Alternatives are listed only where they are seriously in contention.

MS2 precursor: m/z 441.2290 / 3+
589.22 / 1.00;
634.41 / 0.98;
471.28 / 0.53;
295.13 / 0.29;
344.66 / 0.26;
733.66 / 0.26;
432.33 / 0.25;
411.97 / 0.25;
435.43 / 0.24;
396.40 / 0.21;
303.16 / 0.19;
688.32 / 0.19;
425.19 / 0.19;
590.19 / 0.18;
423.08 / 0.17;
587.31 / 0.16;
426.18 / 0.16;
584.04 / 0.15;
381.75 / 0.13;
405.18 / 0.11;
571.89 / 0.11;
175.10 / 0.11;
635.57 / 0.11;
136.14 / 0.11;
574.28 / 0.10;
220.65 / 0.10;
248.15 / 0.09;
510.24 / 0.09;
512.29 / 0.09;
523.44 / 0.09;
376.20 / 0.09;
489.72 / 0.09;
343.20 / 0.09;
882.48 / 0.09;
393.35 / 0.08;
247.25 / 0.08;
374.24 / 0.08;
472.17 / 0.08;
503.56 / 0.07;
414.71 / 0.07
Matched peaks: 175.10 = y1; 303.16 = y2; 220.65 = y3++; 589.22 = y4; 295.13 = y4++; 688.32 = y5; 344.66 = y5++; 471.28 = b3; 634.41 = b4; 882.48 = b6; 510.24 = b7++; 574.28 = b8++; 435.43 = prec-H2O+++; 136.14 = Imm-Y; 472.17 = b3 13C; 590.19 = y4 13C; 635.57 = b4 13C
First choice: (tmt)-GLAYVC(mmts)HQR
Estimated probability: 0.99
Modifications: a TMT 6/10/11-plex tag on the N-terminus and methylthio (MMTS) blocking on C6 | Chemical formula: C54[13C]4H93N16[15N]O14S2 | From protein: Glutamine--tRNA ligase (QARS1, P47897) | Protein positions: 353-361 | Organism: Homo sapiens

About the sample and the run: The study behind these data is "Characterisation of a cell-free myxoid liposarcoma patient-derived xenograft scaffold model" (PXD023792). Sample origin: Homo sapiens. Experimental condition: material: decellularised tumour scaffold; clinical group: myxoid liposarcoma. Digestion enzyme: trypsin. Data were collected with CID fragmentation on Orbitrap Fusion. Fragment tolerance: 0.5 m/z.